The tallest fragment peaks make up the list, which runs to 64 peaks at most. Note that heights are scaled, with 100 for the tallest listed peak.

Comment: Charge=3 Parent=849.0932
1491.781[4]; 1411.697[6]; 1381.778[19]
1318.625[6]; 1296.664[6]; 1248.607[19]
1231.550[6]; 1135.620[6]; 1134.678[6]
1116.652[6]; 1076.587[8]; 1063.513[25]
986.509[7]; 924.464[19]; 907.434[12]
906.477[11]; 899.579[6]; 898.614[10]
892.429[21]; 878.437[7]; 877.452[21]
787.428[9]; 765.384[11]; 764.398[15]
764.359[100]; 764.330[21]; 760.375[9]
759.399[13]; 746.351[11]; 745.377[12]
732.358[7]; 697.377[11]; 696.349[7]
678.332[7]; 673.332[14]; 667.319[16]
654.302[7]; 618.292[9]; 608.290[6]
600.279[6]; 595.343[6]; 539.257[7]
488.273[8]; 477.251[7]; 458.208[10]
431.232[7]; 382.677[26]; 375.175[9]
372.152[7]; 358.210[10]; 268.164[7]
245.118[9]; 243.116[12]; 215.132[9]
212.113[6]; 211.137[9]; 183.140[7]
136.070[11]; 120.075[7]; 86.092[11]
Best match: FGNTPFLFPLYGQGEIPQGFC(+57.02)R [60%]
Interpreted peaks: internal-GQGE at 372.152, y6^2+ at 382.677, internal-PLYG at 431.232, b7-H2O at 759.399, b7-NH3 at 760.375, y6 at 764.359, y7 at 877.452, b8-H2O at 906.477, b8-NH3 at 907.434, b8 at 924.464, y9 at 1063.513, y11-NH3 at 1231.550, y11 at 1248.607

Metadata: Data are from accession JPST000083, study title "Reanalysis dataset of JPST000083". This one is from Homo sapiens. Sample conditions: strain: 414C2 induced pluripotent stem cell line; material: cells. The proteins had been digested by trypsin. For these measurements the instrument was TripleTOF 5600.